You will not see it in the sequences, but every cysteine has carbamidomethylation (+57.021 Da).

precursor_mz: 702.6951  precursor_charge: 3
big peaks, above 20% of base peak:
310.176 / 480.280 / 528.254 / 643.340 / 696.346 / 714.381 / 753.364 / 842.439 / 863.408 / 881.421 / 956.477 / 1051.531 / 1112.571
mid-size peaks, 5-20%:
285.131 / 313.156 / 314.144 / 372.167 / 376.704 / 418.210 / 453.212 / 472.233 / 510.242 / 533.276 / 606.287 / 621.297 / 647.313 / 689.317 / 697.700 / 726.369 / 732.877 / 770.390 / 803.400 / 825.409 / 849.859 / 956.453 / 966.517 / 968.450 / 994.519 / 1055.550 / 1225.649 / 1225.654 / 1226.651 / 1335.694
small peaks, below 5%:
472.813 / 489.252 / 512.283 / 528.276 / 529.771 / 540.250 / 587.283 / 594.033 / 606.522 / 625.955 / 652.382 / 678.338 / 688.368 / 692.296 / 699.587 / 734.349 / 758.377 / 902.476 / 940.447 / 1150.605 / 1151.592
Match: HFSVGPAGQLGVNQAYGIYK, probability 99%
Chemical formula: C97H144N26O27 | Error: -2.8 ppm | Cleavages seen: 15 of 19 | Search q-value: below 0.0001 | Neutral mass: 2105.063 Da
What each peak is: 310.176 y_2, 480.280 y_4, 643.340 y_5, 714.381 y_6, 842.439 y_7, 956.477 y_8, 1055.550 y_9, 528.276 y_9++, 1112.571 y_10, 1225.654 y_11, 285.131 b_2, 372.167 b_3, 528.254 b_5, 313.156 b_6++, 696.346 b_7, 753.364 b_8, 881.421 b_9, 994.519 b_10, 1051.531 b_11, 1150.605 b_12, 825.409 y_7-NH3, 732.877 y_14-NH3++, 902.476 y_18-H2O++, 510.242 b_5-H2O, 678.338 b_7-H2O, 863.408 b_9-H2O, 489.252 b_10-NH3++, 966.517 a_10, 314.144 internal NQA

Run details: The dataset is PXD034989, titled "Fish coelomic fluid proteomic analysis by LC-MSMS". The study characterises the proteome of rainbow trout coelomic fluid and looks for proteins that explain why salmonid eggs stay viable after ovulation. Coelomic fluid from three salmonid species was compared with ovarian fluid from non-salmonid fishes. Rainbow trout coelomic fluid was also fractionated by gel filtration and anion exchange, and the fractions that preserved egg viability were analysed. Proteolytic enzyme: trypsin. Spectra were acquired on timsTOF Pro.